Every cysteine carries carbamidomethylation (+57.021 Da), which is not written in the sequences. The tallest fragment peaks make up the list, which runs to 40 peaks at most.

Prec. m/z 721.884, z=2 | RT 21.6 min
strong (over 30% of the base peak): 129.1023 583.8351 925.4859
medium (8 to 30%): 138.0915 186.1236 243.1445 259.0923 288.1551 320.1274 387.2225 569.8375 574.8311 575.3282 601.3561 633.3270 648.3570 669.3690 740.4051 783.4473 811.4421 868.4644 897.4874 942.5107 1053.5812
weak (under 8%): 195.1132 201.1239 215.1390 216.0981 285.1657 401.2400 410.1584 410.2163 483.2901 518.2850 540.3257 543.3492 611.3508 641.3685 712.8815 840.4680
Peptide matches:
1) GARAAIEAAGGKIEE | 99%
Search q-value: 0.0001
Peak identities:
186.1236,int(GK)
243.1445,int(GGK)
259.0923,y2-18
285.1657,b3
410.2163,b5-17
518.2850,y4
540.3257,b6
574.8311,b13-18(2+)
575.3282,b13-17(2+)
583.8351,b13(2+)
648.3570,b14(2+)
669.3690,b7
712.8815,p-18(2+)
740.4051,b8
783.4473,a9
811.4421,b9
840.4680,a10
868.4644,b10
897.4874,a11
925.4859,b11
1053.5812,b12

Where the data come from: Recorded for this sample: method: data-dependent acquisition. Proteins were proteolysed with trypsin. The fragmentation method was HCD.